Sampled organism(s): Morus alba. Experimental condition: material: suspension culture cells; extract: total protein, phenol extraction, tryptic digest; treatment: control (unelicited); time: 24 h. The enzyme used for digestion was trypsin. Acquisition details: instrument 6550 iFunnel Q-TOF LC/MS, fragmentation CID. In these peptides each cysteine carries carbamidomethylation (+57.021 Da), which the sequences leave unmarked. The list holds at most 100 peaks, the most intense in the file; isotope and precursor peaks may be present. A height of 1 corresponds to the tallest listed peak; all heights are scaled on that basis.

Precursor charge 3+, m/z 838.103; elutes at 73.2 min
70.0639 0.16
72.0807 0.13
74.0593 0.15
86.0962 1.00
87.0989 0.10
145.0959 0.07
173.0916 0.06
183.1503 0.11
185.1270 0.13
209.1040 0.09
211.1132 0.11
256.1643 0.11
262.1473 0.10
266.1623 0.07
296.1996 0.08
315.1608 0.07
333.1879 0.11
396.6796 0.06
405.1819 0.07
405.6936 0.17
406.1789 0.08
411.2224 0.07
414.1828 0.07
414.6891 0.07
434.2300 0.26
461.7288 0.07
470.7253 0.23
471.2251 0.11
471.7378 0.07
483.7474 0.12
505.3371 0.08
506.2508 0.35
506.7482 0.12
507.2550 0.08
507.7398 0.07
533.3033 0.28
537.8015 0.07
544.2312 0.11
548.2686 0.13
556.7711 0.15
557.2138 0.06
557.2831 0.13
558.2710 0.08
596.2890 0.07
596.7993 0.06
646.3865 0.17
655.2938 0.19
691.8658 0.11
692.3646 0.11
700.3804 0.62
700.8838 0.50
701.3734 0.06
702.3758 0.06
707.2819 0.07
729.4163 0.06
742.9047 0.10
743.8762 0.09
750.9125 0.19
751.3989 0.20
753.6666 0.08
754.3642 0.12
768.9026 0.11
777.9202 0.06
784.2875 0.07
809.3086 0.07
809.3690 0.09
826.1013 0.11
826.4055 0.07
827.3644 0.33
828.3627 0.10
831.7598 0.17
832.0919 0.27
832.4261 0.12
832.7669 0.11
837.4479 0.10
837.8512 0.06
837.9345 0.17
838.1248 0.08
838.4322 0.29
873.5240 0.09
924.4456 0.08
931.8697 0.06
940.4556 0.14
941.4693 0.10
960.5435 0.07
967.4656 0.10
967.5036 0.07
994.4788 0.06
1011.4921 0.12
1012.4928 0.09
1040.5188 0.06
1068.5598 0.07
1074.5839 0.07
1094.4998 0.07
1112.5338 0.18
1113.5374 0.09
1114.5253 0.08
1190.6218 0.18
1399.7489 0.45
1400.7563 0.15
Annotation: immonium L/I = 86.10; b(10)^2+ = 506.25; b(8) = 827.36; y(5) = 533.30; y(4) = 434.23; b(9)^2+ = 470.73; y(14)^2+ = 751.40; b(6) = 655.29; b(11) = 1112.53; y(11) = 1190.62; y(6) = 646.39; immonium P = 70.06; immonium T = 74.06; b(11)^2+ = 556.77; b(9) = 940.46; immonium V = 72.08; AI internal = 185.13; b(10)^2+ iso1 = 506.75; b(10) = 1011.49; y(3) = 333.19; y(13)-NH3^2+ = 692.36; AIA internal = 256.16; b(9)^2+ iso1 = 471.23; y(13)-H2O^2+ = 691.87; b(8) iso1 = 828.36; y(2) = 262.15; immonium L/I iso1 = 87.10; b(8)-H2O = 809.37; b(10) iso1 = 1012.49; b(11) iso1 = 1113.54; b(2) = 209.10; b(8)-H2O^2+ = 405.18; b(8)^2+ = 414.18; b(9)-H2O^2+ = 461.73; TA-CO internal = 145.10; b(12)-H2O^2+ = 596.29; y(15)-H2O^2+ = 777.92; TA internal = 173.09
Sequence: AHTDMVTAIATPIDNSDIIVTASR - 90%
Formula: C106H178N30O38S
Explained intensity: 46%
Backbone bonds with an ion: 12 of 23
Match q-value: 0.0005
Protein: Guanine nucleotide-binding protein subunit beta-like protein (L484_017402, W9R532)
Protein positions: 14-37
Neutral mass: 2511.287 Da
Residues whose order the peaks leave open: A1-H2, T3-V6, T7-A8, P12-I13, D14-I18, S23-R24